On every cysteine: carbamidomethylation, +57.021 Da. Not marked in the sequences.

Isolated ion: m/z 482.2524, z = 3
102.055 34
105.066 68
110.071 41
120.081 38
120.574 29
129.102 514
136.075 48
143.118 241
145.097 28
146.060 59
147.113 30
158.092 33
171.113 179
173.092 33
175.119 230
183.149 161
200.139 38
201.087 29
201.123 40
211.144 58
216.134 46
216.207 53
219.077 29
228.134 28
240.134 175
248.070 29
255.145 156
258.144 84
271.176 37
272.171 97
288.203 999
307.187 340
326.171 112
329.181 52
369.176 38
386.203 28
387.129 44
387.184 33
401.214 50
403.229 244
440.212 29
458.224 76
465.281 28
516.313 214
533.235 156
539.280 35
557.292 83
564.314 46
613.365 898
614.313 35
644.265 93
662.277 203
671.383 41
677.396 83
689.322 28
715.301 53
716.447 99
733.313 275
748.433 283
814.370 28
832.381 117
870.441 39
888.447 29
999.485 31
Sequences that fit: {"VAEKEGW[Dioxidation]PLDIR": 0.90}
Modifications: dioxidation on W7; Calculated mass: 1443.7358 Da; Share of listed intensity explained: 64%; Backbone bonds with an ion: 8 of 11; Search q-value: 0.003; Observed mass: 1443.735 Da
What each peak is:
102.055 Imm-E
143.118 a2
158.092 y1-NH3
171.113 b2
173.092 internal AE-CO
175.119 y1
183.149 internal PL-CO
201.087 internal AE
211.144 internal PL
240.134 internal EK-H2O
258.144 internal EK
271.176 y2-NH3
288.203 y2
307.187 y5²⁺
326.171 internal PLD
329.181 internal AEK
369.176 internal EKE-H2O
386.203 y3-NH3
387.184 internal EKE
403.229 y3
458.224 internal AEKE
516.313 y4
533.235 internal KEGW[Dioxidation]
539.280 b5-H2O
557.292 b5
613.365 y5
614.313 b6
814.370 b7-H2O
832.381 b7
870.441 y7-H2O
888.447 y7
999.485 y8-H2O

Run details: Organism of origin: Homo sapiens. Experimental condition: material: right atrium biopsy; clinical group: mitral valve regurgitation; fraction: 1. Protease: trypsin. MS instrument: Q Exactive | fragmentation: HCD.